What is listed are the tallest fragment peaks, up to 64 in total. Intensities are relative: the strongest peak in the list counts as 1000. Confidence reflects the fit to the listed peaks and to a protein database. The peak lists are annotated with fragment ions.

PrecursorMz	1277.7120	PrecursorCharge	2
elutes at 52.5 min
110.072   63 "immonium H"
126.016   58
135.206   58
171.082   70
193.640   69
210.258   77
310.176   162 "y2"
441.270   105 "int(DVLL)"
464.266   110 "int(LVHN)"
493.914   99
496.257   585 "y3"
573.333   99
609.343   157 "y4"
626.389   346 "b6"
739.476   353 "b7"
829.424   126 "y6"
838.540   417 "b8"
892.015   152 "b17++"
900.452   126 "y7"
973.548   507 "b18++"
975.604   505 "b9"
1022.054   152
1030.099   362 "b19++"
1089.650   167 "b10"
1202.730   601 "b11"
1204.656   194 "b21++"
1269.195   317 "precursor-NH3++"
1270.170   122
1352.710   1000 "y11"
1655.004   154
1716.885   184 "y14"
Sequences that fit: {"GKDVLLLVHNLPQNLAGYIWYK": 0.99}
Calculated mass: 2553.4108 Da; Precursor error: -0.5 ppm; Share of listed intensity explained: 87%; Bond coverage: 13 of 21; Observed mass: 2553.409 Da; Residues whose order the peaks leave open: G1-L6, P12-L15

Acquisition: In terms of species, the sample is from Homo sapiens. For digestion, trypsin was used. Fragmentation mode: HCD.